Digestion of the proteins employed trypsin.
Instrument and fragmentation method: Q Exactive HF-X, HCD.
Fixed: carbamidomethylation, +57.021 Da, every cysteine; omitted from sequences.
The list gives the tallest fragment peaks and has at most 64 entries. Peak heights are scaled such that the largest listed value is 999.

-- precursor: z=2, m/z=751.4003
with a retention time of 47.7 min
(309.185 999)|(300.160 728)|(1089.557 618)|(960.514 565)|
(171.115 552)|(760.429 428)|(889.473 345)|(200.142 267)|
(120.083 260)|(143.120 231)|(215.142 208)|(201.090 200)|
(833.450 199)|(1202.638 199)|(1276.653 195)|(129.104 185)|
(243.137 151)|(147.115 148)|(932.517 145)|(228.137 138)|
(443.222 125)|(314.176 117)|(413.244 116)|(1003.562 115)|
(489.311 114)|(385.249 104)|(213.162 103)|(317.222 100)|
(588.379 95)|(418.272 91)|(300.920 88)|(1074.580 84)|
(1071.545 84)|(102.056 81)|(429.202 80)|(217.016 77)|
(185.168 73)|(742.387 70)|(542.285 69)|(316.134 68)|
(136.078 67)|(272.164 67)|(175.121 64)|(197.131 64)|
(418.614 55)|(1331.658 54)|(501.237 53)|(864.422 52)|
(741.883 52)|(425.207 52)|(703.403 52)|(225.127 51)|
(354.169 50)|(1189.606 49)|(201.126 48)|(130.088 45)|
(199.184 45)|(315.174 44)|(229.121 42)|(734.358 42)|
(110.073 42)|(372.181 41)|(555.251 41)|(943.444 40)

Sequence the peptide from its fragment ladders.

In neutral form, the 2+ precursor at m/z 751.4003 has a mass of 1500.786 Da.

From the C-terminus, the y series, with water plus one proton (19.018) as its origin:
y1 147.115: +128.097 = K
y3 317.222: +170.107 = possibly A + V, or G + L/I (order not shown)
y4 418.272: +101.050 = T
y5 489.311: +71.039 = A
y6 588.379: +99.068 = V
y7 703.403: +115.024 = D
y8 760.429: +57.026 = G
y9 889.473: +129.044 = E
y10 960.514: +71.041 = A
y11 1089.557: +129.043 = E
y12 1202.638: +113.081 = L/I
Step from the last y ion to MH+: 299.16 = possibly L/I + W (order not shown)

b series, N-terminal residue first, counted from a proton (1.007):
b2 171.115: +170.108 = possibly A + V, or G + L/I (order not shown)
b3 300.160: +129.045 = E
b4 413.244: +113.084 = L/I
b5 542.285: +129.041 = E

Partial sequence: (170.108 Da)ELEAEGDVAT(170.107 Da)K. Any L could be I.

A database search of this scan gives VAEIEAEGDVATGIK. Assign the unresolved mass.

VA accounts for the 170.108 gap (calc. 170.106).
GI accounts for the 170.107 gap (calc. 170.106).
Its calculated mass is 1500.767 Da, and the precursor gives 1500.786.

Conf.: almost certain
Peak identities: 102.056 -> Imm-E; 129.104 -> y1-H2O; 130.088 -> y1-NH3; 143.120 -> a2; 147.115 -> y1; 171.115 -> b2; 201.090 -> int. AE; 215.142 -> int. EI-CO; 225.127 -> int. EI-H2O; 243.137 -> int. EI; 272.164 -> a3; 300.160 -> b3; 314.176 -> int. AEI; 317.222 -> y3; 354.169 -> int. EIE-H2O; 372.181 -> int. EIE; 385.249 -> a4; 413.244 -> b4; 418.272 -> y4; 443.222 -> int. AEIE; 489.311 -> y5; 542.285 -> b5; 588.379 -> y6; 703.403 -> y7; 742.387 -> parent-H2O++; 760.429 -> y8; 889.473 -> y9; 960.514 -> y10; 1071.545 -> y11-H2O; 1089.557 -> y11; 1202.638 -> y12
Likely co-fragmented peptide: NLSDAAVSTVEIER, 2+, precursor 752.40. Ions: 175.121 -> y1; 228.137 -> b2; 501.237 -> b5; 833.450 -> y7; 932.517 -> y8; 1276.653 -> y12